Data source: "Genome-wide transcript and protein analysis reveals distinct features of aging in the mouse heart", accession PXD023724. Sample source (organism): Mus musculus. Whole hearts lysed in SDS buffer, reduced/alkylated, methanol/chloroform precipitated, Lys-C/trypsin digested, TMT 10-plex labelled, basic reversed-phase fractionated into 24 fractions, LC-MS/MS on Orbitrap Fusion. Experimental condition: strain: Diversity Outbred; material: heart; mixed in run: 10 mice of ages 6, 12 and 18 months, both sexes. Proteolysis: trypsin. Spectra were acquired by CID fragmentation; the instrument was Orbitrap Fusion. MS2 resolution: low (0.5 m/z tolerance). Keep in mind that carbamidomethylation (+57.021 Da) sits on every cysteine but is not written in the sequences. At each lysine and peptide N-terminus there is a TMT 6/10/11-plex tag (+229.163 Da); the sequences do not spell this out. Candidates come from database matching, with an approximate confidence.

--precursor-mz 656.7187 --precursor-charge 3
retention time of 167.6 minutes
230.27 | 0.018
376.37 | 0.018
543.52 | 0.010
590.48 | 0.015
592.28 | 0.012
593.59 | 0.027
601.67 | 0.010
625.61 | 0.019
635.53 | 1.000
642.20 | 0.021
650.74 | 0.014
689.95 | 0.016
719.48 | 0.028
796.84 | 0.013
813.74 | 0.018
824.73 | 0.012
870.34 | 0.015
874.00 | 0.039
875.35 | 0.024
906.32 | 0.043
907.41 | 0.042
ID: ISLPVILM[Oxidation]DETLK with a sodium ion in place of a proton (+21.982 Da) (unlocalised) (less likely)
Neutral mass: 1967.134 Da
Fragment matches:
719.48 y4+